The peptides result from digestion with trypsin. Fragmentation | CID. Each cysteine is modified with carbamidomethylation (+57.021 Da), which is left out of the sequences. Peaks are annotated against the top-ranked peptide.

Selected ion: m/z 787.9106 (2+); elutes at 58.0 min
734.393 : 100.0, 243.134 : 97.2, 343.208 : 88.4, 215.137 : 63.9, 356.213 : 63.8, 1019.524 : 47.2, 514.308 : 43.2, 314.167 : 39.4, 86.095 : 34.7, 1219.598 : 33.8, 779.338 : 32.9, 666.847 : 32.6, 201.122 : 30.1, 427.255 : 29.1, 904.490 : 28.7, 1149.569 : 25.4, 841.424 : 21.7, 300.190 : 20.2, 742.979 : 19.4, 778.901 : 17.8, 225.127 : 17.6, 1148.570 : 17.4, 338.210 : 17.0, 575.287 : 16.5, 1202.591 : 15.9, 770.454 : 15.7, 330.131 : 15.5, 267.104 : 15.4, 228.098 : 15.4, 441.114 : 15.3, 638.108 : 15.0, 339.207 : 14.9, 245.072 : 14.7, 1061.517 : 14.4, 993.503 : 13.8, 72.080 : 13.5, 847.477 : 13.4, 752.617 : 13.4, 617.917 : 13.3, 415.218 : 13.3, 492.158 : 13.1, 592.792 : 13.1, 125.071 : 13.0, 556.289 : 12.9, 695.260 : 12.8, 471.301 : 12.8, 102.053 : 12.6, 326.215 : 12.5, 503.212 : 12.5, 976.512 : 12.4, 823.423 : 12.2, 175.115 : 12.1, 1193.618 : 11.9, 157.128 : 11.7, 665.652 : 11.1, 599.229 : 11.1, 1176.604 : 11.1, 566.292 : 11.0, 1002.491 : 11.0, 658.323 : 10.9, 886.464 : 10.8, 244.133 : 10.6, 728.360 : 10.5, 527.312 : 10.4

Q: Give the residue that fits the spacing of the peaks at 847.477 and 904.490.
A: The spacing of 57.013 matches glycine (G), whose residue mass is 57.021.

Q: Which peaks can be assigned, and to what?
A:
| m/z | ion |
|---|---|
| 343.208 | y3 +PAR |
| 514.308 | y4 +K(+43.01) |
| 734.393 | y6 +GY |
| 847.477 | y7 +I |
| 904.490 | y8 +G |
| 1019.524 | y9 +D |
| 1148.570 | y10 +E |
| 1219.598 | y11 +A |
| 666.847 | y12(2+) +L |
| 243.134 | b2 +EI |
| 356.213 | b3 +L |
| 427.255 | b4 +A |
| 556.289 | b5 +E |
| 841.424 | b8 +DGI |
| 1061.517 | b10 +GY |
| 1002.491 | y9-17 |
| 1202.591 | y11-17 |
| 225.127 | b2-18 |
| 338.210 | b3-18 |
| 823.423 | b8-18 |
| 102.053 | a1 |
| 215.137 | a2 |
| 778.901 | precursor-18(2+) |
| 86.095 | immonium L/I |

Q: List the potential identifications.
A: EILAEDGIGYK(+43.01)PAR
Conf.: fairly high, 90%

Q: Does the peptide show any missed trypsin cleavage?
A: None.

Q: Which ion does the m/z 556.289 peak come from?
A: m/z 556.289 corresponds to b5, i.e. the first 5 residues (EILAE), charge 1+.

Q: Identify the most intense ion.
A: Ion y6 is the peak at m/z 734.393: the last 6 residues (GYKPAR), charge 1+.